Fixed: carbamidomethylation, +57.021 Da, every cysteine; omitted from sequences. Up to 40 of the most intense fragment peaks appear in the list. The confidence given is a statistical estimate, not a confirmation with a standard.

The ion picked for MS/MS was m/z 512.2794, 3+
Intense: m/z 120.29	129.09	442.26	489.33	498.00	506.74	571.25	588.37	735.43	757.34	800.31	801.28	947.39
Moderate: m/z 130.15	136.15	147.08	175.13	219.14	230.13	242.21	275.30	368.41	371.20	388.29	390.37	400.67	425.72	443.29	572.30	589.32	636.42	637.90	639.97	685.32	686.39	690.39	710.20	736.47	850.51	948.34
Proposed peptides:
#1 [+42.0106]-RTAAENDFVTLKK (65%)
#2 anything else (35%)
Neutral mass: 1533.816 Da
Annotation:
* 147.08 = y1+
* 275.30 = y2+
* 388.29 = y3+
* 489.33 = y4+
* 588.37 = y5+
* 735.43 = y6+
* 368.41 = y6++
* 850.51 = y7+
* 425.72 = y7++
* 371.20 = b3+
* 442.26 = b4+
* 571.25 = b5+
* 685.32 = b6+
* 800.31 = b7+
* 400.67 = b7++
* 947.39 = b8+
* 129.09 = y1-H2O+
* 443.29 = b4+ iso1
* 572.30 = b5+ iso1
* 589.32 = y5+ iso1
* 686.39 = b6+ iso1
* 736.47 = y6+ iso1
* 801.28 = b7+ iso1
* 948.34 = b8+ iso1

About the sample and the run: The sample material stems from Danio rerio. enzyme=trypsin. Spectra from LTQ Orbitrap, fragmentation method HCD. Fragments were measured at unit resolution, so match them within 0.5 m/z.